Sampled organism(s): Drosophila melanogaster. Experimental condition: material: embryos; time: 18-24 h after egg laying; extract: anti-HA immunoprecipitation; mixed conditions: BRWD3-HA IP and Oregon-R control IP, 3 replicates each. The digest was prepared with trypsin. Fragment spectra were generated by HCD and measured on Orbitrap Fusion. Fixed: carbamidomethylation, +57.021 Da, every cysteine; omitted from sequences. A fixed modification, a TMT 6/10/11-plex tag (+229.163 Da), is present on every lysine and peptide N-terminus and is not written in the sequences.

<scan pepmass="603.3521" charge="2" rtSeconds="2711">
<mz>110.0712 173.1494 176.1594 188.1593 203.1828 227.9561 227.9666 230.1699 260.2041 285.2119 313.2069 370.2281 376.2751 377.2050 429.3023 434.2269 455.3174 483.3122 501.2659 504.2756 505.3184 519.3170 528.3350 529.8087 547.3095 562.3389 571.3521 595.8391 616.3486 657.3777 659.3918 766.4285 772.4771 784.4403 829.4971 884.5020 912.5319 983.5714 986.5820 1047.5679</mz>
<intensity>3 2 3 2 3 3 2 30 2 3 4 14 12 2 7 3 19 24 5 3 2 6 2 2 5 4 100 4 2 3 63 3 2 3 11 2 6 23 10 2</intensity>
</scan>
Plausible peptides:
#1 M(+15.99)GIPGEK | 99%
Chemical formula: C47[13C]8H94N10[15N]2O15S
Calculated mass: 1204.6891 Da
Precursor error: +0.4 ppm
Share of listed intensity explained: 70%
Observed mass: 1204.690 Da
Stretches of unproven order: none
Identified fragments: tag ion (230.1699), b2-CH4SO (370.2281), y1 (376.2751), b1 (377.2050), b2 (434.2269), b3-CH4SO (483.3122), y2 (505.3184), a3 (519.3170), b3 (547.3095), y3 (562.3389), precursor-CH4SO^2+ (571.3521), y4 (659.3918), b6-CH4SO (766.4285), y5 (772.4771), y6 (829.4971)